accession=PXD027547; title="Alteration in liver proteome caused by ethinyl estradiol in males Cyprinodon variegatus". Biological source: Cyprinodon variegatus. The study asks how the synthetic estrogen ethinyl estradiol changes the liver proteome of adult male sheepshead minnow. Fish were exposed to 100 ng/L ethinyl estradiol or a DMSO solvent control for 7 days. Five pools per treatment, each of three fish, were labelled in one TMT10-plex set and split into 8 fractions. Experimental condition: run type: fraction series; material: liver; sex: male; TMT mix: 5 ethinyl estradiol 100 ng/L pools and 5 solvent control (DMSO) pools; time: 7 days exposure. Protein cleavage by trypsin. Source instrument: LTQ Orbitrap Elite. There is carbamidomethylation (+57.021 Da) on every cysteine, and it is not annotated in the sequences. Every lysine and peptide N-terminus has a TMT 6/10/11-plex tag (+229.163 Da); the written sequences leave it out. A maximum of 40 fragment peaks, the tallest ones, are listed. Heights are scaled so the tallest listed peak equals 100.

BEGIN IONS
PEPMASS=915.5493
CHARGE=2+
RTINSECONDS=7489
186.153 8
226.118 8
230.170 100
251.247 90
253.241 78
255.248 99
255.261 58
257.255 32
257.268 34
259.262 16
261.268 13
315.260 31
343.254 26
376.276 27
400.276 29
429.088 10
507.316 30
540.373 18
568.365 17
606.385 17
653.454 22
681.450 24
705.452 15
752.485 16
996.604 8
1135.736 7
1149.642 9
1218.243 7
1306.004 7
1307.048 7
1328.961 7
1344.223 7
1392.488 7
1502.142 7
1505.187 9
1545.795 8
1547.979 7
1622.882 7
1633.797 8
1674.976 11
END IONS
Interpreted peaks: 376.276 y1 +K, 507.316 y2 +M, 606.385 y3 +V, 705.452 y4 +V, 1149.642 y9, 343.254 b1 +L, 400.276 b2 +G, 568.365 b4 +PA, 681.450 b5 +L, 752.485 b6 +A, 315.260 a1, 540.373 a4, 653.454 a5, 226.118 internal GPA, 230.170 whole tag
Assignment: LGPALATGNTVVMK
How sure: 0.99
Alternatives: none in contention
Elemental formula: C76[13C]8H146N18[15N]2O22S; Calculated mass: 1829.0850 Da; Explained intensity: 41%; From protein: aldehyde dehydrogenase (NAD(+)) (A0A3Q2D3U8); Residues: 196-209; Measured neutral mass: 1829.084 Da; Order not fixed by the main ion series: P3-A4, T7-T10